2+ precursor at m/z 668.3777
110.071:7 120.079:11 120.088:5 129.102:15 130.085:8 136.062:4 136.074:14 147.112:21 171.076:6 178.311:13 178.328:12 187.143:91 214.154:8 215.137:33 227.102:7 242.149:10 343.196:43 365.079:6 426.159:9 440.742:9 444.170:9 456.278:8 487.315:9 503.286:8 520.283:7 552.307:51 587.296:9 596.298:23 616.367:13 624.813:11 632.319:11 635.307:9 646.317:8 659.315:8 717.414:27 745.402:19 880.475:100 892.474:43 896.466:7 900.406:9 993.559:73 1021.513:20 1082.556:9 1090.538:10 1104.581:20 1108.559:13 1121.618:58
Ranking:
1. TLQIYTEQLVK (99%)
Calculated monoisotopic mass: 1334.7446 Da | Error: -2.8 ppm | Bonds covered: 7 of 10 | Order not fixed by the main ion series: T1-L2, Q8-V10
Peak assignments:
- y7, 880.475
- a2, 187.143
- y8, 993.559
- y9, 1121.618
- y9-H2O++, 552.307
- b3, 343.196
- b2, 215.137
- y6, 717.414
- y1, 147.112
- y9-NH3, 1104.581
- y1-H2O, 129.102
- imm Y, 136.074
- y5, 616.367
- int LQ, 242.149
- y4, 487.315
- y7++, 440.742
- int LQ-CO, 214.154
- y1-NH3, 130.085
- b4, 456.278

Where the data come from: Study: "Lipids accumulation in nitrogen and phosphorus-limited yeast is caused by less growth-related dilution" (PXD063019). Species in the dataset: Yarrowia lipolytica and Rhodotorula toruloides. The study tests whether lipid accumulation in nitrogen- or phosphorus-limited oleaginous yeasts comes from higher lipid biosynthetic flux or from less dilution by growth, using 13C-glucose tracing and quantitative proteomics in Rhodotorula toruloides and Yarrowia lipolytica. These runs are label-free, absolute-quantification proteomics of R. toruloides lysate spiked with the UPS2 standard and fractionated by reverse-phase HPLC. Recorded for this sample: strain: IFO0880; material: cells; method: label-free data-dependent acquisition, Orbitrap Fusion Lumos. Proteins were digested with trypsin. Method used for fragmentation: HCD.